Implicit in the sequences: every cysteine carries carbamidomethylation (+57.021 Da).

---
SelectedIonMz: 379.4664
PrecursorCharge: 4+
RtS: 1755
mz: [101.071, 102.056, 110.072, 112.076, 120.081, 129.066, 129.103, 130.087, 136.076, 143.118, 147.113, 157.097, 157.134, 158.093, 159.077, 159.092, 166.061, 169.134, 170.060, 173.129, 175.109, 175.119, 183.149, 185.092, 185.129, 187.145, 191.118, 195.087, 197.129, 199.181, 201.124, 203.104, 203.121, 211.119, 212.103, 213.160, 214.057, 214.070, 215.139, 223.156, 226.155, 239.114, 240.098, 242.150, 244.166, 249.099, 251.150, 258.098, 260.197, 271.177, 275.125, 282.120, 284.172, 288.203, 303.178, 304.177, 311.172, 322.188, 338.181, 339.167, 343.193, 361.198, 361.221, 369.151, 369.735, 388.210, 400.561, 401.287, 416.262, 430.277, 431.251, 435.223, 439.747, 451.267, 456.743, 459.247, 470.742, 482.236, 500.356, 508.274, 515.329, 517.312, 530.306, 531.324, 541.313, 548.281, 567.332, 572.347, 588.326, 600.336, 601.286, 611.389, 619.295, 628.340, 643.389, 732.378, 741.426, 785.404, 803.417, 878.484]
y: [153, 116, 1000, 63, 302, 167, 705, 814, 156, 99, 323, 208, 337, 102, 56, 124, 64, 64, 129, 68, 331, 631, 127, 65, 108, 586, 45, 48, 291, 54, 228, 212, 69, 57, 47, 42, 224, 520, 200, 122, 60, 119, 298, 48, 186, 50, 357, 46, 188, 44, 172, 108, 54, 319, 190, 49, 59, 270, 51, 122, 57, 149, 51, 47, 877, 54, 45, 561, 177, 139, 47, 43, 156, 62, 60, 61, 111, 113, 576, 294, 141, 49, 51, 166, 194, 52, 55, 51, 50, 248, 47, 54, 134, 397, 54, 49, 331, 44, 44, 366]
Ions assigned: y1 +K = 147.113, y2 +L = 260.197, y5 +SGH = 541.313, y6 +S = 628.340, y7 +L = 741.426, y8 +H = 878.484, y8^2+ = 439.747, y9^2+ +H = 508.274, y11^2+ +AL = 600.336, y11^3+ = 400.561, b2 +TT = 203.104, y1-H2O = 129.103, y1-NH3 = 130.087, b2-H2O = 185.092, a2 = 175.109, int SGH = 282.120, int ALH = 322.188, int HLS = 338.181, int SSGH = 369.151, int LHH = 388.210, int ALHH = 459.247, immonium H = 110.072
Best hit: TTLALHHLSSGHLK
Confidence: 99%
Lower-ranked matches: none
Mods: none
Elemental formula: C67H111N21O19
Calculated mass: 1513.8365 Da
Mass error: -0.0 ppm
Bond coverage: 9 of 13
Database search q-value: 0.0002
Protein: ER membrane protein complex subunit 1 (EMC1, Q8N766)
Taxon: Homo sapiens
Measured neutral mass: 1513.836 Da
Order taken from the database: A4-L5, S10-H12

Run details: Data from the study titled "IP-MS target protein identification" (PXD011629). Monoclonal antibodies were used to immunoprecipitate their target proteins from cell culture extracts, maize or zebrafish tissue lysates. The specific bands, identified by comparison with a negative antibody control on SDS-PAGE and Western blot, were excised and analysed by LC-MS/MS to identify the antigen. Sample conditions: material: SDS-PAGE gel band of immunoprecipitate; treatment: immunoprecipitation with monoclonal antibody; extract: antibody pull-down, in-gel digest. Enzymatic digestion was performed using trypsin. MS/MS fragmentation: HCD.